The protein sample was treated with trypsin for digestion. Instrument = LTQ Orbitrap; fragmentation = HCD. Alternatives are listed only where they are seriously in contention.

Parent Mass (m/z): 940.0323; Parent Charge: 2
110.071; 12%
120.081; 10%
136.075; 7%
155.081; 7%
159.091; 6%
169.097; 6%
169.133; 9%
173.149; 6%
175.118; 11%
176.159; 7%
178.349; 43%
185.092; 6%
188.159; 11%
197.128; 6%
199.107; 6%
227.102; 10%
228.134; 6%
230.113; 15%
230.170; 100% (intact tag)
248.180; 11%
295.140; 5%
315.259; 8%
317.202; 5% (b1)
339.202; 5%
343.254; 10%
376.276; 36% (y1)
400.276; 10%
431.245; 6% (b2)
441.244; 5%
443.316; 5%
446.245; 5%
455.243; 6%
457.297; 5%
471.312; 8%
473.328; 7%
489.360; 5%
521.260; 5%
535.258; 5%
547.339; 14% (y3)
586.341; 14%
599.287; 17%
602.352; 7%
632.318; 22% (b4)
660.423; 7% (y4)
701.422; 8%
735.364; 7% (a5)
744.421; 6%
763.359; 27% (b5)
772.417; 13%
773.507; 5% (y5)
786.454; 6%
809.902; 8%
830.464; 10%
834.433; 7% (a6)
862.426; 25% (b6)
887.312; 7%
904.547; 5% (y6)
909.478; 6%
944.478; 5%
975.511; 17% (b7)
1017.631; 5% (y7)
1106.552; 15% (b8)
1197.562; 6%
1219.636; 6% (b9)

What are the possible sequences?
[TMT6plex]-SNSNMVIMLIGNK[TMT6plex], probability 99%

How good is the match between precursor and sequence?
The m/z calculates to 940.0309, so the error is +1.5 ppm.

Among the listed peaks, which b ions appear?
b1, b2, b4, b5, b6, b7, b8 and b9.

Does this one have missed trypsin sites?
Zero.

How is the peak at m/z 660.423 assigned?
That peak, m/z 660.423, is y4: the last 4 residues (IGNK), charge 1+.